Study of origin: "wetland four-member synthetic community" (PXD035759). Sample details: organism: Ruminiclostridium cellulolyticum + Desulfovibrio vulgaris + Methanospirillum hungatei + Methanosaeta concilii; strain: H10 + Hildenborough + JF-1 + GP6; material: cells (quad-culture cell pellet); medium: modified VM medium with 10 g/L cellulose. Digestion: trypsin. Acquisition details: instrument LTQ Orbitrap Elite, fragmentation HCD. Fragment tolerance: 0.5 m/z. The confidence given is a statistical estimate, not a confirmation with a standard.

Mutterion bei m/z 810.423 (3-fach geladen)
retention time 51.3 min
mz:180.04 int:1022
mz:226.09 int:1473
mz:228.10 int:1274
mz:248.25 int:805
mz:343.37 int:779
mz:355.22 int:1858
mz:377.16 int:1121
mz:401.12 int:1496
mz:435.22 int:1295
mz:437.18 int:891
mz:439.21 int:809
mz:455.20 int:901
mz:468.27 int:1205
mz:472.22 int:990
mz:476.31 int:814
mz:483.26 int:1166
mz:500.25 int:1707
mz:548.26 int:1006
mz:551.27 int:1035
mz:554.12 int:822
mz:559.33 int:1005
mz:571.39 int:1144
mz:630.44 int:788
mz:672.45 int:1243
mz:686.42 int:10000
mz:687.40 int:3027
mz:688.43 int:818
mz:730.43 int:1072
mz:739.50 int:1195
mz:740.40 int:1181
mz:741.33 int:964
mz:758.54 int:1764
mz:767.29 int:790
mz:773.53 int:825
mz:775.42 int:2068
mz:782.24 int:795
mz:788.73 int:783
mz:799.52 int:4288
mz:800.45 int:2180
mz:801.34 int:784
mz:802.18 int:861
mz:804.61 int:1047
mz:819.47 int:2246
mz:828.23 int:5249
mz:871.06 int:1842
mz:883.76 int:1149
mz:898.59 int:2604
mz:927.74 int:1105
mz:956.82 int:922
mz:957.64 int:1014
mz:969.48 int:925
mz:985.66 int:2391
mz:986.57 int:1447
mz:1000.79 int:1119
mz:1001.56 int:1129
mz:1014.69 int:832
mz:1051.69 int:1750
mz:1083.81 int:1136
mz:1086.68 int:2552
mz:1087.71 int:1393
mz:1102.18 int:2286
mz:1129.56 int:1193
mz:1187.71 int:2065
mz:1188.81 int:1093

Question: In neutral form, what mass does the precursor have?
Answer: 2428.247 Da, the result of (m/z minus 1.00728) times 3.

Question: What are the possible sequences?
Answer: GNNDVAGFPQELTTSVIPLVETK (0.99)

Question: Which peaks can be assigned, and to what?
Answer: 248.25 y2, 377.16 y3, 401.12 b4, 472.22 a5, 476.31 y4, 500.25 b5, 571.39 y5-H2O or b6, 672.45 b13²⁺, 686.42 y6, 687.40 y6+i, 775.42 b8, 799.52 y7, 800.45 y7+i, 804.61 parent-H2O³⁺, 828.23 y15²⁺, 898.59 y8, 985.66 y9, 986.57 y9+i, 1086.68 y10, 1087.71 y10+i, 1129.56 b11, 1187.71 y11, 1188.81 y11+i

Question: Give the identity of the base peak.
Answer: m/z: 686.42 | Ion: y6 | Description: the last 6 residues (PLVETK), charge 1+

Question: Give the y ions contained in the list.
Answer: y2, y3, y4, y6, y7, y8, y9, y10, y11 and y15.

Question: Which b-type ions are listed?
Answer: b4, b5, b8, b11 and b13.